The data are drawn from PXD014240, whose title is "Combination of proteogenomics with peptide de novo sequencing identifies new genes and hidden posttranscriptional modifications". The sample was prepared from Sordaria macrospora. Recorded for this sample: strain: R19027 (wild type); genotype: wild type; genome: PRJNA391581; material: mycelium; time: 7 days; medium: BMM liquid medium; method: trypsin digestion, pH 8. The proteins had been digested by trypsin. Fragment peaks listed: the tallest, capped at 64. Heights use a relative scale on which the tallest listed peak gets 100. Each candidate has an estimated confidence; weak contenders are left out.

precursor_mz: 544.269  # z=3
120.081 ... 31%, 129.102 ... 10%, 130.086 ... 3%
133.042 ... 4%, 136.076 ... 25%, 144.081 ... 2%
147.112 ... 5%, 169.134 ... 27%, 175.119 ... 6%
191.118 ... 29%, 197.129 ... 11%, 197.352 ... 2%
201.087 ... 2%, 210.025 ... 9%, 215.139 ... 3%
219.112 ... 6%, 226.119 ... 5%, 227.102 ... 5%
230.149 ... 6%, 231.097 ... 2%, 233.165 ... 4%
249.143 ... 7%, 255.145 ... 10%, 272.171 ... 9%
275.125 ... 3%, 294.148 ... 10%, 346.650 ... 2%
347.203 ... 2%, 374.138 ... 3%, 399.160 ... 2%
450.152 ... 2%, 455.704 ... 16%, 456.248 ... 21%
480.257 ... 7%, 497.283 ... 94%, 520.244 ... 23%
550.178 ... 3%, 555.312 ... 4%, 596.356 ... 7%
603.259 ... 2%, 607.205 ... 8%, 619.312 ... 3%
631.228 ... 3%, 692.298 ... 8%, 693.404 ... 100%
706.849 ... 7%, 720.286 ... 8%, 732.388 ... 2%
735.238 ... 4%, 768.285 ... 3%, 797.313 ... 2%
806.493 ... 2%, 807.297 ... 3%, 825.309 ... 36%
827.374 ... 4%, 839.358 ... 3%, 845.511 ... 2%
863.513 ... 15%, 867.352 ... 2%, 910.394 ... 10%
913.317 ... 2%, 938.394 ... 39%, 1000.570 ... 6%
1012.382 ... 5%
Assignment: AFC[+57.0215]DHHGIPVPQPR (near certain, 99%)
Modifications: carbamidomethylation on C3
Calculated mass: 1629.7834 Da
Share of listed intensity explained: 69%
Taxon: Sordaria macrospora
Identified fragments:
175.119	y1
272.171	y2
497.283	y4
249.143	y4(2+)
596.356	y5
693.404	y6
347.203	y6(2+)
806.493	y7
863.513	y8
1000.570	y9
706.849	y12(2+)
219.112	b2
631.228	b5
768.285	b6
825.309	b7
938.394	b8
255.145	y2-NH3
480.257	y4-NH3
807.297	b7-H2O
191.118	a2
797.313	a7
910.394	a8
169.134	internal-PV-CO
197.129	internal-PV
226.119	internal-PQ
275.125	internal-HH
120.081	Imm-F
133.042	Imm-C(cam)